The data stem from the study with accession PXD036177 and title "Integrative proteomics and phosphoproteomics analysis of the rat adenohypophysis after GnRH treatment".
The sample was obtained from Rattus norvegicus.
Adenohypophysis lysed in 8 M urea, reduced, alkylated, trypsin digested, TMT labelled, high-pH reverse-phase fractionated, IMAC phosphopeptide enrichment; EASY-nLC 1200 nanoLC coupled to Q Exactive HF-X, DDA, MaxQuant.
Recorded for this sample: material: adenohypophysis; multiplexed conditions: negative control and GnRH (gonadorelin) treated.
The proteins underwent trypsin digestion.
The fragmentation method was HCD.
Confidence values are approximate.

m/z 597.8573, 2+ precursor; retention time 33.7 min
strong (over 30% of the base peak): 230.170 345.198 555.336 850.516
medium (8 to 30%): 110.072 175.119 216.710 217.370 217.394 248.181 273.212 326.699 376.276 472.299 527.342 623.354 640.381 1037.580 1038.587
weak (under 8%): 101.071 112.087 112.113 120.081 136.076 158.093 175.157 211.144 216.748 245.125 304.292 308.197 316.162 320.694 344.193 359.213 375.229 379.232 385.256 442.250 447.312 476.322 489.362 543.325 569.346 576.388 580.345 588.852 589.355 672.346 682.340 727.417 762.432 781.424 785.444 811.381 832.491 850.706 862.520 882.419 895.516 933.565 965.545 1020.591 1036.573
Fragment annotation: 175.119 = y1, 543.325 = y5, 640.381 = y6, 320.694 = y6^2+, 850.516 = y8, 345.198 = b1, 442.250 = b2, 555.336 = b3, 862.520 = b6, 933.565 = b7, 1020.591 = b8, 158.093 = y1-NH3, 245.125 = y2-NH3, 316.162 = y3-NH3, 623.354 = y6-NH3, 527.342 = a3, 588.852 = precursor-H2O^2+, 211.144 = int PL, 308.197 = int PLP, 379.232 = int PPIA, 112.087 = immonium R-NH3, 230.170 = intact tag, 589.355 = precursor-H2O^2+ isotope
Interpretation: [TMT6plex]-DPLPPIASR
Certainty: 99%
Formula: C51[13C]4H92N13[15N]O15
Calculated mass: 1193.6971 Da
Precursor error: +2.5 ppm
Explained intensity: 59%
Bond coverage: 7 of 8
Protein match: Large ribosomal subunit protein mL37 (Mrpl37, Q6AXT0)
Residues: 234-242
Stretches of unproven order: P5-I6